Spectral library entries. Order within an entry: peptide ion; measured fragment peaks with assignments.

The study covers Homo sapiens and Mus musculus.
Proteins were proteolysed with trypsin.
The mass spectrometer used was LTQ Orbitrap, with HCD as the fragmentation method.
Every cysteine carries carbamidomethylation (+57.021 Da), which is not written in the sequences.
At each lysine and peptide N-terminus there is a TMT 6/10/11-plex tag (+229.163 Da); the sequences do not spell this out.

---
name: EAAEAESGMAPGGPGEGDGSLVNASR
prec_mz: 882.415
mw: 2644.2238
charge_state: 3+
productMz: [147.695,155.081,158.092,172.108,175.119,178.350,181.061,199.071,201.086,212.103,230.170,240.134,245.124,262.151,269.124,270.108,284.124,331.218,333.188,341.145,359.213,366.177,376.276,398.167,402.255,430.204,430.250,447.230,450.219,456.172,467.225,473.292,495.219,501.287,546.299,602.334,629.803,630.329,659.382,673.370,683.355,701.366,746.415,785.424,802.413,803.434,830.408,899.430,917.440,946.468,956.451,974.461,1077.506,1104.523,1105.506,1161.547,1176.539,1258.598,1315.617,1316.622,1372.641,1452.679,1469.693,1470.695]
h: [4,31,8,5,22,15,6,6,6,28,25,6,6,9,4,10,15,6,10,10,23,6,5,5,7,7,28,19,5,8,4,7,7,41,11,11,4,100,6,6,5,61,9,5,8,66,36,8,26,5,25,74,10,9,20,17,8,13,5,6,10,4,22,22]
ann: [null,"int PG","y1-NH3+",null,"y1+",null,null,null,"int AE","int PGG","cleaved tag",null,"y2-NH3+","y2+","int GGPG",null,"int PGE","a1+","y3+","int GPGE","b1+","int PGGPG",null,null,"a2+","y4-NH3+","b2+","y4+",null,"int PGEGD",null,"a3+","int PGGPGE","b3+","y5+","a4+","y13++","b4+","y6+","a5+","b5-H2O+","b5+","y7+","y8-H2O+","a6+","y8+","b6+","b7-H2O+","b7+","a8+","b8-H2O+","b8+","a9+","y11+","b9+","y12+","b10+","y13+","y14+","y14+ M+1","y15+","y16-NH3+","y16+","y16+ M+1"]
Match confidence: 99%

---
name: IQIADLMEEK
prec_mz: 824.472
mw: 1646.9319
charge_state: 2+
productMz: [110.071,120.081,136.076,173.149,175.119,175.156,176.166,178.347,186.153,188.159,188.166,197.128,201.123,214.155,226.118,230.170,230.176,242.150,248.181,300.155,301.243,315.260,329.238,343.255,376.277,400.276,411.186,428.214,437.718,443.319,461.238,471.315,505.320,513.359,556.403,574.323,584.398,592.329,600.391,612.428,616.352,634.362,655.435,660.423,703.366,711.496,765.402,770.462,874.429,878.486,883.546,989.586,993.513,1014.586,1064.549,1143.628,1177.633,1272.670,1288.663,1305.691,1418.774,1489.813,1491.807,1492.817]
h: [11,10,13,5,5,4,4,22,6,6,4,3,3,4,6,100,18,4,8,5,4,19,5,26,34,6,3,3,4,7,3,54,15,12,10,4,16,4,3,15,3,13,10,4,3,9,13,55,3,21,16,9,10,8,16,7,8,5,5,7,3,10,7,8]
ann: [null,null,null,null,null,null,null,null,null,null,null,null,null,"int QI-CO",null,"cleaved tag",null,"int QI",null,"int IAD",null,"a1+",null,"b1+","y1+",null,null,"int QIAD",null,"a2+",null,"b2+","y2+",null,"a3+",null,"b3+",null,null,null,"y3-H2O+","y3+","b4+",null,null,null,"y4+","b5+",null,"y5+","b6+",null,"y6+","b7+","y7+","b8+","y8+","b9+","y9-NH3+","y9+",null,null,null,null]
Match confidence: 99%